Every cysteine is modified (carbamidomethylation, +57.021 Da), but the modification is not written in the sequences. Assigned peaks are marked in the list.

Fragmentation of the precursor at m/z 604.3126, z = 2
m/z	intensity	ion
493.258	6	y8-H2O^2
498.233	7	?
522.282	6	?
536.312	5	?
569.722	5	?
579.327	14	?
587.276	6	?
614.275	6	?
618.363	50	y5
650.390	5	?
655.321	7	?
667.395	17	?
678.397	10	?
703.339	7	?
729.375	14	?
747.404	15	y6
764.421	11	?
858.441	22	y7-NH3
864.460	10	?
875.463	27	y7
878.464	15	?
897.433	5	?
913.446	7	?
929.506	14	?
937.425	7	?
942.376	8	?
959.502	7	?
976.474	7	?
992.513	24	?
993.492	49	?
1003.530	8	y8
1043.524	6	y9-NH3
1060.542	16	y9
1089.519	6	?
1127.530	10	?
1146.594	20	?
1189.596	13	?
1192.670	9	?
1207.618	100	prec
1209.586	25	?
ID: FGQQEPFLNK
Match probability: 0.99
Other candidates: -
Mods: none
Theoretical neutral mass: 1206.6033 Da
Mass error: +6.1 ppm

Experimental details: Derived from Phytophthora nicotianae. Digestion of the proteins employed trypsin. These spectra were measured on timsTOF Pro.